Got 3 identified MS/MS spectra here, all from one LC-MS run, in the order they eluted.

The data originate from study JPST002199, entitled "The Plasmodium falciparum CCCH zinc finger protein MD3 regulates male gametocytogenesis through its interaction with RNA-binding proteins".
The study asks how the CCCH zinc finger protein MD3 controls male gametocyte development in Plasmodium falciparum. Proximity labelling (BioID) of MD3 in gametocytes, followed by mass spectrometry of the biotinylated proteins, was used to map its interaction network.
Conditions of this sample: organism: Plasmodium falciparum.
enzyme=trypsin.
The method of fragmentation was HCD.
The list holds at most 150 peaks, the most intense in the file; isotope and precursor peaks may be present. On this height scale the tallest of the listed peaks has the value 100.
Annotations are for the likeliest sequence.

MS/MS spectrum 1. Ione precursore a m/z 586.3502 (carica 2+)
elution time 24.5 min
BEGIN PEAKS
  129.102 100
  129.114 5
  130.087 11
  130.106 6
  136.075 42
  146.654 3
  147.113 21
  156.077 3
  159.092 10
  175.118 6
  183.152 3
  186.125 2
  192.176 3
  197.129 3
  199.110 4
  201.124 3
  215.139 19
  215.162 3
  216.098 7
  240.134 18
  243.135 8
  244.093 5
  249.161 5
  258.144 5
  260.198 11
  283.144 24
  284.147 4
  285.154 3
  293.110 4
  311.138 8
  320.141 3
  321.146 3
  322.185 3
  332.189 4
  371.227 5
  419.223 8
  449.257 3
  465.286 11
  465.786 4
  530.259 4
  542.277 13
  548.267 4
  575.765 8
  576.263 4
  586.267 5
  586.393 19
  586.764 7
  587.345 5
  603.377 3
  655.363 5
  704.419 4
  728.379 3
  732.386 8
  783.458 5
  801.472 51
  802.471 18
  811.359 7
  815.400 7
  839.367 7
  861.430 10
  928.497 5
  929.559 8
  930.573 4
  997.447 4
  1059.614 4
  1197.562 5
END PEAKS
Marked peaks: 129.102 y1-H2O | 130.087 y1-NH3 | 130.106 y1-H2O isotope | 147.113 y1 | 215.139 a2 | 243.135 b2 | 260.198 y2 | 371.227 b3 | 465.286 y8 2+ | 465.786 y8 2+ isotope | 603.377 y5 | 655.363 internal PTTLEL | 704.419 y6 | 783.458 b7 | 801.472 y7 | 802.471 y7 isotope | 929.559 y8
Call: LEKPTTLELK (99%)
Cleavages seen: 7 of 9
Termini: one end was not made by the enzyme
Stretches of unproven order: L1-E2, T6-L7

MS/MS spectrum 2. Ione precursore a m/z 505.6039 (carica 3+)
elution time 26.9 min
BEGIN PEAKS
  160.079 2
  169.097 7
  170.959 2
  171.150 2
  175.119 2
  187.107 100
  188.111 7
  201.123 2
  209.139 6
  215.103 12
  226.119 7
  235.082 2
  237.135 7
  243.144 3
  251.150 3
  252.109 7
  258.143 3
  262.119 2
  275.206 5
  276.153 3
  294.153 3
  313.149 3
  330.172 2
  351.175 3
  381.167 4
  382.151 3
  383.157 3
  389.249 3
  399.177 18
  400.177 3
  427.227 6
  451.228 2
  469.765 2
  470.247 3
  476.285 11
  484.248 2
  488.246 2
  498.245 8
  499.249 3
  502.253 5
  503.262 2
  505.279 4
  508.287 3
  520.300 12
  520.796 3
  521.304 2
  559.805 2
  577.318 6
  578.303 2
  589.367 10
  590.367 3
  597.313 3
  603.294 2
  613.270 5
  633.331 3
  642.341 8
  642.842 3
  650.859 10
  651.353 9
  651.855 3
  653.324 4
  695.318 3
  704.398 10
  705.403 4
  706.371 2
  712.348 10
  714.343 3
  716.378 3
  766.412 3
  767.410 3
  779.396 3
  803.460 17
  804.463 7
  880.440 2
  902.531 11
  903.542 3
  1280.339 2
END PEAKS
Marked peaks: 187.107 a2 | 188.111 a2 isotope | 201.123 internal IS | 209.139 internal HV-CO | 215.103 b2 | 237.135 internal HV | 243.144 internal NK | 252.109 internal NH | 262.119 internal FN | 275.206 y2 | 351.175 internal NHV | 389.249 y3 | 399.177 internal FNH | 400.177 internal FNH isotope | 451.228 internal HVVD | 476.285 y4 | 498.245 internal VFNH | 499.249 internal VFNH isotope | 520.300 y9 2+ | 520.796 y9 2+ isotope | 577.318 y10 2+ | 589.367 y5 | 590.367 y5 isotope | 613.270 b5 | 642.341 y11-NH3 2+ | 642.842 y11-NH3 2+ isotope | 650.859 y11 2+ | 695.318 b6-NH3 | 704.398 y6 | 705.403 y6 isotope | 712.348 b6 | 803.460 y7 | 804.463 y7 isotope | 902.531 y8 | 903.542 y8 isotope
Call: DVFNHVVDISNKK (99%)
Cleavages seen: 10 of 12
Termini: one end was not made by the enzyme
Stretches of unproven order: D1-V2

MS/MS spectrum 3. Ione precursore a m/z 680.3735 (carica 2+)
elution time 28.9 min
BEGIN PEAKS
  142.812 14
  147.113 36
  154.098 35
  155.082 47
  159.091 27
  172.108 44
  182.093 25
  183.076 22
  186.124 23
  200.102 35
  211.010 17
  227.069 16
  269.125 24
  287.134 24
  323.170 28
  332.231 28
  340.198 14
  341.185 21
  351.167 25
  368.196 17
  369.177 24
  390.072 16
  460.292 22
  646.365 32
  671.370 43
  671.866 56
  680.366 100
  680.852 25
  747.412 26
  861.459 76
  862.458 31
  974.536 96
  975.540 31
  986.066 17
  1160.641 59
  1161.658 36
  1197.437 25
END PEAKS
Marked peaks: 147.113 y1 | 159.091 imm(W) | 172.108 a2 | 182.093 b2-H2O | 183.076 b2-NH3 | 186.124 internal GK | 200.102 b2 | 269.125 b3-H2O | 287.134 b3 | 332.231 y3 | 368.196 b4-H2O | 369.177 b4-NH3 | 460.292 y4 | 646.365 y5 | 671.370 precursor-H2O 2+ | 671.866 precursor-NH3 2+ | 680.366 precursor 2+ | 747.412 y6 | 861.459 y7 | 862.458 y7 isotope | 974.536 y8 | 975.540 y8 isotope | 1160.641 y10
Call: QASVLNTWQGKK (99%)
Cleavages seen: 9 of 11
Termini: one end was not made by the enzyme
Stretches of unproven order: Q1-A2, G10-K11